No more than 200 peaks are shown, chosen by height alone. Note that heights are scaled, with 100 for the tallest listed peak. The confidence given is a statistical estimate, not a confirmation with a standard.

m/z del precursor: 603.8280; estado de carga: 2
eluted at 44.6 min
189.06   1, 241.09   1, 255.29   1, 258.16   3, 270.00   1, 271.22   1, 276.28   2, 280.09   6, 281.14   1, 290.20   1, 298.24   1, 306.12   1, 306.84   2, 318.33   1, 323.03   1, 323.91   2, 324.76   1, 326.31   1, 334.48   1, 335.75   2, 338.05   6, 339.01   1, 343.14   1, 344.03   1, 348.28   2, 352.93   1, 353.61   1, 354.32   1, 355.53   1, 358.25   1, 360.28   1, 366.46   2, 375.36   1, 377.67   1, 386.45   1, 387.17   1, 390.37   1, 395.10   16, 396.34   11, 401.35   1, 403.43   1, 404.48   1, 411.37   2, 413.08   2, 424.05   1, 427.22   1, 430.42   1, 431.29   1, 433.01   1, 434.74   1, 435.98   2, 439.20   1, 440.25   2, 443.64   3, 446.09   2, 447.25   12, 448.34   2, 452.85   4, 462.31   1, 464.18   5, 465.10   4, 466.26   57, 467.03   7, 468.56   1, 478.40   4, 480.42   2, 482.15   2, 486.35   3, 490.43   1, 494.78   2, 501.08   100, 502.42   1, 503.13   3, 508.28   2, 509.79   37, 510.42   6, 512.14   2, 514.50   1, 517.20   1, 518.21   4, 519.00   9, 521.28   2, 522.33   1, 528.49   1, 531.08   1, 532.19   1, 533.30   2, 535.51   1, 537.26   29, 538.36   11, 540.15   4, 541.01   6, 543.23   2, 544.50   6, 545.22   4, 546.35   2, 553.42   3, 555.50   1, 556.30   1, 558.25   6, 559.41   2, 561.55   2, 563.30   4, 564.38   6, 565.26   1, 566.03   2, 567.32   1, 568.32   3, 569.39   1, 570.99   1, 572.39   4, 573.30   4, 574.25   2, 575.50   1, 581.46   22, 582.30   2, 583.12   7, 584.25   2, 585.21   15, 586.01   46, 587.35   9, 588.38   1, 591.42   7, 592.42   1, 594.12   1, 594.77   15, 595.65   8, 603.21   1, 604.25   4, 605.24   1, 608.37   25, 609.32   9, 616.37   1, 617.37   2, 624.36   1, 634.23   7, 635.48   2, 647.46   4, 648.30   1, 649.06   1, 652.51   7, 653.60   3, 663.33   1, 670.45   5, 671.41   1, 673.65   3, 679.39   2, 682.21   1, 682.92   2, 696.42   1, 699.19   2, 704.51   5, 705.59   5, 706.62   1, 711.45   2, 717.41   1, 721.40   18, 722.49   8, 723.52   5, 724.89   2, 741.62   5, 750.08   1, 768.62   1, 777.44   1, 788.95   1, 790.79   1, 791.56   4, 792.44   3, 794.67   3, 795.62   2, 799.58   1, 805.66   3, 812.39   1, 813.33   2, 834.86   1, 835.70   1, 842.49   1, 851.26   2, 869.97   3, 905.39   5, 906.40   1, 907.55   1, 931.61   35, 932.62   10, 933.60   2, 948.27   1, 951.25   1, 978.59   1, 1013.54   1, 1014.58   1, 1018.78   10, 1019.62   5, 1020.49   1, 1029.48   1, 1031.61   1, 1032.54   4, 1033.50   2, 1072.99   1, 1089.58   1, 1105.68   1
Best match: TSSPLLAAAGYR
Certainty: 99%
Mods: none
Formula: C53H87N15O17
Theoretical neutral mass: 1205.6404 Da
Precursor error: +0.8 ppm
Explained intensity: 48%
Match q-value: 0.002
Residues the ladder does not order: T1-S2, P4-L5, G10-Y11
Fragment annotation: y10-H2O^2 501.08, y4 466.26, y10^2 509.79, y9 931.61, y5 537.26, y6 608.37, b6-H2O 581.46, y7 721.40, y3 395.10, precursor-H2O^2 594.77, y5+i 538.36, y9+i 932.62, y10 1018.78, y6+i 609.32, y7+i 722.49, b7 670.45, y10+i 1019.62, b11 1032.54, b5 486.35, b3-H2O 258.16, b6-H2O+i 582.30, b11+i 1033.50, b7+i 671.41

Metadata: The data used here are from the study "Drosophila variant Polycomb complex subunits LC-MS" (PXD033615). Protease for the digest: trypsin. The peptide ions were fragmented by CID. Expect fragment mass errors of up to 0.5 m/z.